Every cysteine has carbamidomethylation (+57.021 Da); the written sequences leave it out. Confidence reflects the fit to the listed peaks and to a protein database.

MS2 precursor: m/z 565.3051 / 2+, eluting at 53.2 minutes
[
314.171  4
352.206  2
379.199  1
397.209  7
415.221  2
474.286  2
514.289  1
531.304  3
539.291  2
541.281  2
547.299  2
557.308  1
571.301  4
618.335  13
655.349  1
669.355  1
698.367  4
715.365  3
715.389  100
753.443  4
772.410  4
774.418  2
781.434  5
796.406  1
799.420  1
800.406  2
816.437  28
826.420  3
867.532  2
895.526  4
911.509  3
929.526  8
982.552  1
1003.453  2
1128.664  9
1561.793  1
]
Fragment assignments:
* 314.171 = b3
* 397.209 = b4-H2O
* 415.221 = b4
* 474.286 = y3
* 531.304 = y4
* 541.281 = PSGWL internal
* 618.335 = y5
* 698.367 = y6-NH3
* 715.389 = y6
* 816.437 = y7
* 911.509 = y8-H2O
* 929.526 = y8
* 982.552 = y9-H2O
Matches: {"EALTPSGWLR": "99%"}
Molecular formula: C51H80N14O15
Calculated monoisotopic mass: 1128.5928 Da
Precursor mass error: +2.6 ppm
Bond coverage: 6 of 9
Observed mass: 1128.596 Da
Residues the ladder does not order: E1-A2, W8-R10

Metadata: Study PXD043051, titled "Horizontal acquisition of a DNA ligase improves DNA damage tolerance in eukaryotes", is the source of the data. Species: Adineta vaga. Conditions of this sample: material: whole animal soluble protein extract. Proteolytic enzyme: trypsin. Instrument | timsTOF Pro.